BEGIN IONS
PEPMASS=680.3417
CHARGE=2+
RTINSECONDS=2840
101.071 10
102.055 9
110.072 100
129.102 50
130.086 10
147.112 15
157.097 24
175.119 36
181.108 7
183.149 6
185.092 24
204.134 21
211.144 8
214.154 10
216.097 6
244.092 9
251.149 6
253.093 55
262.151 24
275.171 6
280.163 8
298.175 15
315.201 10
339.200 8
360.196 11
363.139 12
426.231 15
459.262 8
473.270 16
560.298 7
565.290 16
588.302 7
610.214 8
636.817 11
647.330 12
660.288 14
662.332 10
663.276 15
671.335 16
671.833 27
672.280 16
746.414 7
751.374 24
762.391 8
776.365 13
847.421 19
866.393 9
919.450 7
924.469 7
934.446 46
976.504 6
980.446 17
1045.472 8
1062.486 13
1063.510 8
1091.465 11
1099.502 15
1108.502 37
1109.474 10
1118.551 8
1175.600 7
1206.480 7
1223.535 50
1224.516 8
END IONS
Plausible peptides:
#1 SPLQSAESSPTAGK, probability 99%
PTMs: none
Precursor error: +0.8 ppm
Explained intensity: 40%
Protein match: Testis-expressed protein 2 (TEX2, Q8IWB9)
Location: 794-807
Fragment matches:
101.071  imm. Q
102.055  imm. E
129.102  y1-H2O
130.086  y1-NH3
147.112  y1
157.097  a2
185.092  b2
204.134  y2
275.171  y3
280.163  b3-H2O
298.175  b3
339.200  int PLQ
426.231  b4
473.270  y5
560.298  y6
588.302  y12 2+
636.817  y13 2+
647.330  y7
671.335  precursor-H2O 2+
671.833  precursor-NH3 2+
776.365  y8
847.421  y9
934.446  y10
1045.472  y11-NH3
1062.486  y11
1175.600  y12

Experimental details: Organisms in this study: Homo sapiens and Mus musculus. Proteins were digested with trypsin. Which instrument? Q Exactive.